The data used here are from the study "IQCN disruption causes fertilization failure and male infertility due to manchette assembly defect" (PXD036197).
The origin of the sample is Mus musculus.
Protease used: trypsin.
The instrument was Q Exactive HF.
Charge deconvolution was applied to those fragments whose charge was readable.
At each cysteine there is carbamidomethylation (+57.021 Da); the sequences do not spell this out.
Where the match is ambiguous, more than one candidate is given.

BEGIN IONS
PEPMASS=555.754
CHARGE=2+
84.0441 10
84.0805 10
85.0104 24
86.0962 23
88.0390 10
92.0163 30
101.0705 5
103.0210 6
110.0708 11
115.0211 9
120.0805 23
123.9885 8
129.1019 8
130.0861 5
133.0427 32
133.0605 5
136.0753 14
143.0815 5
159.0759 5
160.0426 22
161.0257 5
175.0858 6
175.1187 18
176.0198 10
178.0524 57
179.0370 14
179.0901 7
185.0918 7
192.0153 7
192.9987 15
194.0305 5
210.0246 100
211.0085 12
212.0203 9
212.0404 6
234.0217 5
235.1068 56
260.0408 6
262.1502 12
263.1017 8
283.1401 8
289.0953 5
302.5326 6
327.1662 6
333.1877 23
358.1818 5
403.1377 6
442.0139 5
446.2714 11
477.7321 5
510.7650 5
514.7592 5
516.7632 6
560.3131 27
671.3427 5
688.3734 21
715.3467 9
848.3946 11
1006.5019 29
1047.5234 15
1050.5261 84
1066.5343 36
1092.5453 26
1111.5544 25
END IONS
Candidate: DFCQNIASR
Conf.: firm
Chemical formula: C45H71N15O16S; Share of listed intensity explained: 30%; Bond coverage: 7 of 8; Source protein: Unconventional myosin-VIIa (Myo7a, P97479); Residues: 1926-1934; Protein's organism: Mus musculus; Measured neutral mass: 1109.493 Da; Residues whose order the peaks leave open: D1-F2
Peak assignments: 175.1187 (y1) | 262.1502 (y2) | 333.1877 (y3) | 446.2714 (y4) | 560.3131 (y5) | 688.3734 (y6) | 848.3946 (y7) | 263.1017 (b2) | 671.3427 (y6-NH3) | 88.0390 (a1) | 235.1068 (a2) | 403.1377 (int. CQN) | 84.0441 (Imm-Q-NH3) | 86.0962 (Imm-L/I) | 101.0705 (Imm-Q) | 120.0805 (Imm-F) | 133.0427 (Imm-C(cam))